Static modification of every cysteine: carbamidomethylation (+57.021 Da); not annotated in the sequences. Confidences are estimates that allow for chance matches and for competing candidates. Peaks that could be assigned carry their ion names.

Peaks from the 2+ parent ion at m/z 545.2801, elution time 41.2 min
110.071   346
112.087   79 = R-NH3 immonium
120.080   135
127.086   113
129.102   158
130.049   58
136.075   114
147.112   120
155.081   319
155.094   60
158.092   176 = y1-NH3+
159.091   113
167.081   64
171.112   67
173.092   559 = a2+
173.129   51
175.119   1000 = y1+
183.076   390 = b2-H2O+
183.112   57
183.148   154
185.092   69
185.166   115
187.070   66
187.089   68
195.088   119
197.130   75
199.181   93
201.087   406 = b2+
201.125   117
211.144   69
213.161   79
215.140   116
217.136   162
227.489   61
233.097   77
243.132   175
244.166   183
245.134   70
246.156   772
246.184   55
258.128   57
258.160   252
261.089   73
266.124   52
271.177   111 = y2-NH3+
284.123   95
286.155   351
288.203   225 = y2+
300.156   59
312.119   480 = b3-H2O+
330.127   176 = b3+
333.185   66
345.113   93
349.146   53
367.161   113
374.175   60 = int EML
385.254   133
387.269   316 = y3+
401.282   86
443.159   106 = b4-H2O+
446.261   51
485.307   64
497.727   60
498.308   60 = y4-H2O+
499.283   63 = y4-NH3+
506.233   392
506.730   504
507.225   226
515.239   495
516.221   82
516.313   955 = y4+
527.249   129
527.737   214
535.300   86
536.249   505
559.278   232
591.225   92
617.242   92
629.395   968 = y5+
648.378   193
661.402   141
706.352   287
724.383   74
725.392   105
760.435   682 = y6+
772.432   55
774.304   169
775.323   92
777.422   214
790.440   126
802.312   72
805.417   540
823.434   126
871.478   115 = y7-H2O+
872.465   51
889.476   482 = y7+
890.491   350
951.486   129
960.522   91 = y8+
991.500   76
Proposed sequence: EAEMLEVLR
Probability: 99%
Intensity explained: 39%; Cleavages seen: 8 of 8; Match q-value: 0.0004; Taxon: Bos taurus; Neutral mass: 1088.546 Da; Order not shown by the fragments: none

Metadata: Organism of origin: Bos taurus. Sample conditions: strain: Holstein; material: rumen epithelium. The peptides result from digestion with trypsin. The measurements used Q Exactive HF as the mass spectrometer and HCD for fragmentation.